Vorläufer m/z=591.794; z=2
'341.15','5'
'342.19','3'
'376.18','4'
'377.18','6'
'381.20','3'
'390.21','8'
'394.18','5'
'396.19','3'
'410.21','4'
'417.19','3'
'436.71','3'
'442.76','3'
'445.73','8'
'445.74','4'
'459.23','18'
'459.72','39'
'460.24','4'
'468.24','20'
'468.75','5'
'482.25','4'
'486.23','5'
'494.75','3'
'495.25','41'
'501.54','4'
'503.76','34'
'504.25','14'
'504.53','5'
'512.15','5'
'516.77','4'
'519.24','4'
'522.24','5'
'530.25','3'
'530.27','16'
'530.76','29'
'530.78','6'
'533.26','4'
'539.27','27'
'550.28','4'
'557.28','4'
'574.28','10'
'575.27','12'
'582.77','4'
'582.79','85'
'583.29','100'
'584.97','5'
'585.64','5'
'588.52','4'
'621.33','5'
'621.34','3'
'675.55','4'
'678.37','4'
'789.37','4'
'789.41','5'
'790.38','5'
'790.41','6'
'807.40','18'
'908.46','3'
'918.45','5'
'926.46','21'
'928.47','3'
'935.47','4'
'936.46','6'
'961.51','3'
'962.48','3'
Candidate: QQHRAWQAAS
Confidence: confident, 99%
Other possibilities: none found
PTMs: none
Elemental formula: C50H75N19O15
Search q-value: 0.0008
Source protein: NADH dehydrogenase [ubiquinone] flavoprotein 1, mitochondrial (Ndufv1, Q91YT0)
Position in protein: 455-464
Protein's organism: Mus musculus
Measured neutral mass: 1181.573 Da
Order not shown by the fragments: none
What each peak is:
'341.15','5' [n/a]
'342.19','3' [n/a]
'376.18','4' [y4]
'377.18','6' [n/a]
'381.20','3' [n/a]
'390.21','8' [n/a]
'394.18','5' [b3]
'396.19','3' [n/a]
'410.21','4' [n/a]
'417.19','3' [n/a]
'436.71','3' [n/a]
'442.76','3' [n/a]
'445.73','8' [n/a]
'445.74','4' [n/a]
'459.23','18' [b7-H2O++]
'459.72','39' [b7-NH3++]
'460.24','4' [n/a]
'468.24','20' [b7++]
'468.75','5' [n/a]
'482.25','4' [n/a]
'486.23','5' [n/a]
'494.75','3' [b8-H2O++]
'495.25','41' [b8-NH3++]
'501.54','4' [n/a]
'503.76','34' [b8++]
'504.25','14' [n/a]
'504.53','5' [n/a]
'512.15','5' [n/a]
'516.77','4' [n/a]
'519.24','4' [n/a]
'522.24','5' [n/a]
'530.25','3' [n/a]
'530.27','16' [b9-H2O++]
'530.76','29' [b9-NH3++]
'530.78','6' [n/a]
'533.26','4' [b4-NH3]
'539.27','27' [b9++]
'550.28','4' [b4]
'557.28','4' [n/a]
'574.28','10' [n/a]
'575.27','12' [n/a]
'582.77','4' [n/a]
'582.79','85' [prec-H2O++]
'583.29','100' [prec-NH3++]
'584.97','5' [n/a]
'585.64','5' [n/a]
'588.52','4' [n/a]
'621.33','5' [b5]
'621.34','3' [n/a]
'675.55','4' [n/a]
'678.37','4' [n/a]
'789.37','4' [n/a]
'789.41','5' [y7]
'790.38','5' [b6-NH3]
'790.41','6' [n/a]
'807.40','18' [b6]
'908.46','3' [y8-H2O]
'918.45','5' [b7-NH3]
'926.46','21' [y8]
'928.47','3' [n/a]
'935.47','4' [b7]
'936.46','6' [n/a]
'961.51','3' [n/a]
'962.48','3' [n/a]

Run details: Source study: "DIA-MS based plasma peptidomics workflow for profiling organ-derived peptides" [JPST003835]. organism=Mus musculus. The sample: material: liver; extract: endogenous peptide extract. No protease digestion was performed before the peptides were measured. Acquired on timsTOF HT.